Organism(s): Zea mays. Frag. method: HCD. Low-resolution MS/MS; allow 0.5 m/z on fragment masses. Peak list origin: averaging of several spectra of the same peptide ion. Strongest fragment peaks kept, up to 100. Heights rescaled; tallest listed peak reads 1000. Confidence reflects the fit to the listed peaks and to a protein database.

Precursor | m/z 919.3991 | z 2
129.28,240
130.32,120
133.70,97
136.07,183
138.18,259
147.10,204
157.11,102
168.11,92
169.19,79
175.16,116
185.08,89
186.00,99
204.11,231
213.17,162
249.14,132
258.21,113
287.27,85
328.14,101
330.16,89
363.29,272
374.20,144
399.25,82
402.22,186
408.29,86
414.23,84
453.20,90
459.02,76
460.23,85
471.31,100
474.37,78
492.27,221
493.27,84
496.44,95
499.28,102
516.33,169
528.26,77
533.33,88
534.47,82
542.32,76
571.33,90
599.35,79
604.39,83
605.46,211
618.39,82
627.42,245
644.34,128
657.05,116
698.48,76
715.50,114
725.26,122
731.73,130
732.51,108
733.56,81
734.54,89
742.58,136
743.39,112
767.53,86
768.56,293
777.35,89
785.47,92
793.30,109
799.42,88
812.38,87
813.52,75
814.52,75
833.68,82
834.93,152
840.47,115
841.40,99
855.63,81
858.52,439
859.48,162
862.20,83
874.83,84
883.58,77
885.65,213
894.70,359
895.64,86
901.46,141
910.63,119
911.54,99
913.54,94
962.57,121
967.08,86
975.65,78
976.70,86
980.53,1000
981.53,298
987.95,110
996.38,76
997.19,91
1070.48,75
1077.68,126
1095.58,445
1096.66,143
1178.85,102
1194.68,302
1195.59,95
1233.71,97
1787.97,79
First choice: PSGC[Carbamidomethyl]NQVDPDYLESEK (prob. 0.99)
PTMs: carbamidomethylation on C4
Explained intensity: 47%
Bond coverage: 12 of 15
Ions assigned: 980.53 [y8]; 1095.58 [y9]; 858.52 [b8]; 1194.68 [y10]; 981.53 [y8 isotope]; 768.56 [y6]; 363.29 [y3]; 129.28 [y1-H2O]; 492.27 [y4]; 605.46 [y5]; 147.10 [y1]; 402.22 [b4]; 136.07 [immonium Y]; 516.33 [b5]; 859.48 [b8 isotope]; 374.20 [a4]; 1096.66 [y9 isotope]; 644.34 [b6]; 962.57 [y8-H2O]; 910.63 [prec-H2O²⁺]; 840.47 [b8-H2O]; 715.50 [a7]; 258.21 [y2-H2O]; 743.39 [b7]; 157.11 [a2]; 499.28 [b5-NH3]; 1233.71 [b11]; 1195.59 [y10 isotope]; 185.08 [b2]; 493.27 [y4 isotope]; 474.37 [y4-H2O]; 883.58 [y7]; 1070.48 [b10]